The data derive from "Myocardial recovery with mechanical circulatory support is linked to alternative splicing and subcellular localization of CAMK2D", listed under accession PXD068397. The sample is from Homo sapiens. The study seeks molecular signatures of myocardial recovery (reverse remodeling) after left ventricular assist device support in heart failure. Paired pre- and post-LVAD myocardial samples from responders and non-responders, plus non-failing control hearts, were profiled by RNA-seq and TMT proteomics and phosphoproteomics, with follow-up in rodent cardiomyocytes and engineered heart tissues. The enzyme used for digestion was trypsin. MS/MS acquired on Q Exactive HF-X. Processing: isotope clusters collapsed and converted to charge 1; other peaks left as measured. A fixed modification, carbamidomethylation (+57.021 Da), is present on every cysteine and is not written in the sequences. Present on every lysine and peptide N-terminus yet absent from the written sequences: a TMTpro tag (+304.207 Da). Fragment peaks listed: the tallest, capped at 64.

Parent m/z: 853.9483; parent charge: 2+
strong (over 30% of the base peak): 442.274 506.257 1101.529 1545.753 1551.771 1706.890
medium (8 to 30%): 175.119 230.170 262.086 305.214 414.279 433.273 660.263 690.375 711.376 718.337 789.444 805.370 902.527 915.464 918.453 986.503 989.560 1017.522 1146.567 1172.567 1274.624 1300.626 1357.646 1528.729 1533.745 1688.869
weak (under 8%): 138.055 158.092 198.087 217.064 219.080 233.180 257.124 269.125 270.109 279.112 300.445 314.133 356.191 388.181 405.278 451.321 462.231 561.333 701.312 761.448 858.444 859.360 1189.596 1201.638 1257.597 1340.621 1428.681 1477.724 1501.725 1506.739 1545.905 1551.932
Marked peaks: y1 +R 175.119, y4 +TTE 506.257, y6 +PD 718.337, y7 +S 805.370, y8 +I 918.453, y9 +V 1017.522, y10 +E 1146.567, y11 +Q 1274.624, b1 +Q 433.273, b2 +Q 561.333, b3 +E 690.375, b4 +V 789.444, b5 +I 902.527, b6 +S 989.560, b8 +PD 1201.638, y1-NH3 158.092, y3-NH3 388.181, y6-NH3 701.312, y11-NH3 1257.597, a1 405.278, a4 761.448, precursor 1706.890, int. PDT 314.133, cleaved tag 305.214
First choice: QQEVISPDTTER
Est. probability: 99%
Modified residues: only the fixed ones
Precursor error: +0.8 ppm
Explained intensity: 41%
Bond coverage: 8 of 11
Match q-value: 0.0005
From protein: Collagen alpha-2(VI) chain (COL6A2, P12110)
Position in protein: 22-33
Organism: Homo sapiens
Specificity: one end was not made by the enzyme